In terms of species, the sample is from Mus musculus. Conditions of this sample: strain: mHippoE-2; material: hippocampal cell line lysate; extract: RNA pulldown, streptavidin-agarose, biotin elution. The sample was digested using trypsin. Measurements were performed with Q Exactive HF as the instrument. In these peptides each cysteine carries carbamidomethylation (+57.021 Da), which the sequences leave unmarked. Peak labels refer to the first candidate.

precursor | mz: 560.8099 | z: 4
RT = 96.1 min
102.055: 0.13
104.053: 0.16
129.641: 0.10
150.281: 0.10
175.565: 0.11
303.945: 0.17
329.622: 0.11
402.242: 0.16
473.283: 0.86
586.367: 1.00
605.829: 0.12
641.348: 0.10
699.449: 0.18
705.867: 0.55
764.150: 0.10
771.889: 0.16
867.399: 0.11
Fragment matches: y3 +NLR = 402.242, y4 +A = 473.283, y5 +L = 586.367, y6 +L = 699.449, b12^2 = 605.829, b13^2 +A = 641.348, b14^2 +E = 705.867, imm. E = 102.055, imm. M = 104.053
First choice: RGVNADKVGIEAAEMLLANLR (confidence 90%)
Modifications: none; Theoretical neutral mass: 2239.2107 Da; Precursor mass error: -0.1 ppm; From protein: RNA 3'-terminal phosphate cyclase (RtcA, Q9D7H3); Protein's organism: Mus musculus; Precursor neutral mass: 2239.210 Da